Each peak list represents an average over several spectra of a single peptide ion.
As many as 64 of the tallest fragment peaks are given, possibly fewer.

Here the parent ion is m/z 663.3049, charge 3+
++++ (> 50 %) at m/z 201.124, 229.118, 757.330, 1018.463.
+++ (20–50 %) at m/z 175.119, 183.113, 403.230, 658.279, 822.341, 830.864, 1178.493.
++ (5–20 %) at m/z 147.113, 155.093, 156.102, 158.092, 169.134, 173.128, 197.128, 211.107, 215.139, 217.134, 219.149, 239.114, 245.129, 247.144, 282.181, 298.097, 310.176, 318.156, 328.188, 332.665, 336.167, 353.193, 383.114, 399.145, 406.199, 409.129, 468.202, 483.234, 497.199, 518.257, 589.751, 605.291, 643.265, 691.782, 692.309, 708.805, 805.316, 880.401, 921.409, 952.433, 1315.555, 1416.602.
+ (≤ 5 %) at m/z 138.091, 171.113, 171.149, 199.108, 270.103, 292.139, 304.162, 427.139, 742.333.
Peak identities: 175.119: y1 +R; 304.162: y2 +E; 403.230: y3 +V; 518.257: y4 +D; 605.291: y5 +S; 822.341: y7 +C(+57.02)G; 921.409: y8 +V; 1018.463: y9 +P; 1178.493: y10 +C(+57.02); 589.751: y10²⁺; 1315.555: y11 +H; 658.279: y11²⁺; 1416.602: y12 +T; 708.805: y12²⁺; 757.330: y13²⁺ +P; 830.864: y14²⁺ +F; 880.401: y15²⁺ +V; 229.118: b2 +EV; 328.188: b3 +V; 692.309: b12²⁺; 158.092: y1-NH3; 805.316: y7-NH3; 211.107: b2-H2O; 310.176: b3-H2O; 952.433: b8-H2O; 201.124: a2; 169.134: PV-CO internal; 171.113: PT-CO internal; 197.128: PV internal; 199.108: PT internal; 217.134: FP-CO internal; 219.149: VF-CO internal; 239.114: TH internal; 245.129: FP internal; 247.144: VF internal; 270.103: HC(+57.02)-CO internal; 298.097: HC(+57.02) internal; 318.156: PTH-H2O internal; 336.167: PTH internal; 399.145: THC(+57.02) internal; 483.234: FPTH internal
Peptide: EVVFPTHC(+57.02)PVC(+57.02)GSDVER, confident
Mods: carbamidomethylation on C8 and carbamidomethylation on C11; Share of listed intensity explained: 83%; Protein: DNA ligase (ligA, P15042); Position in protein: 401-417; Species: Escherichia coli; Order not shown by the fragments: E1-V2, C11-G12

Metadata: The specimen is from Escherichia coli. Peptides were fragmented with HCD.